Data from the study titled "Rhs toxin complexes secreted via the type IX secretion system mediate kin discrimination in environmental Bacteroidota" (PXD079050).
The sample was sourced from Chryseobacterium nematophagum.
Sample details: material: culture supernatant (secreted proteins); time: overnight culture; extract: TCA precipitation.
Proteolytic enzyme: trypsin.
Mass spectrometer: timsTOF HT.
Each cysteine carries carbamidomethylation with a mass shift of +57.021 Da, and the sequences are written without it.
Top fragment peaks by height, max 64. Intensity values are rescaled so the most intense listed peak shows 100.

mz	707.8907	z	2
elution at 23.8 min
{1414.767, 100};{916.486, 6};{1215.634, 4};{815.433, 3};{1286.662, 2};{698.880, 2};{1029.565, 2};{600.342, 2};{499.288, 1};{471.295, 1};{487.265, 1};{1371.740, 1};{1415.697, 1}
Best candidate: KAGEITSQINTPR, 50%; alternatively KAGEITSQLNTPR, 50%
Observed mass: 1413.767 Da
Peak annotations for the first candidate:
471.295 → a5
487.265 → y4
499.288 → b5
600.342 → b6
698.880 → precursor-18^2
815.433 → b8
916.486 → y8
1029.565 → y9
1215.634 → y11
1286.662 → y12
1414.767 → precursor